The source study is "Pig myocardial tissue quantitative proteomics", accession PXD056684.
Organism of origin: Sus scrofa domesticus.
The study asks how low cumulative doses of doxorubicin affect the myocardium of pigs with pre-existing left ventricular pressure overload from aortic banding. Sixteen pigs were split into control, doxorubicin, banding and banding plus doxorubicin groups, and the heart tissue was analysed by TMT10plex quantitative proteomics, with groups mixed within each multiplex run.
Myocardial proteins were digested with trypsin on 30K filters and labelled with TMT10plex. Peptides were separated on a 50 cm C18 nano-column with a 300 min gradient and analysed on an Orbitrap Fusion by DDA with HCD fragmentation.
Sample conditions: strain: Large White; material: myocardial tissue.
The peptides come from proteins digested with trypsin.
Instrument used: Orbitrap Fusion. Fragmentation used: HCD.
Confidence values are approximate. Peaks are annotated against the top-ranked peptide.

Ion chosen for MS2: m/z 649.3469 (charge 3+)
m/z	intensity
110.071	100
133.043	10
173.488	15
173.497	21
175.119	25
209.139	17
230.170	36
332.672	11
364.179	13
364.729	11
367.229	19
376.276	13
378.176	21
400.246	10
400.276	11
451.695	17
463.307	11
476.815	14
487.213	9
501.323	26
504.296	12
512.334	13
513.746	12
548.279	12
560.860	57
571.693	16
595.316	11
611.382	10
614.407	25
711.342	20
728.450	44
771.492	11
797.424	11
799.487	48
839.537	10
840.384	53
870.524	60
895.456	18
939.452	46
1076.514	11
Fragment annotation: y1 +R at 175.119, y5 at 548.279, y6 +Y at 711.342, y7 +E at 840.384, y8 +V at 939.452, y9 +H at 1076.514, b2 +(tmt)-GI at 400.276, b3 +T at 501.323, b4 +I at 614.407, b5 +N at 728.450, b6 +A at 799.487, b7 +A at 870.524, b8++ +H at 504.296, a6 at 771.492, imm H at 110.071, whole tag at 230.170
Hits:
1. (tmt)-GITINAAHVEYSTANR, probability 0.99
Molecular formula: C81[13C]4H137N24[15N]O27
Calculated mass: 1945.0220 Da
Precursor neutral mass: 1945.019 Da
Order not shown by the fragments: G1-I2, S12-N15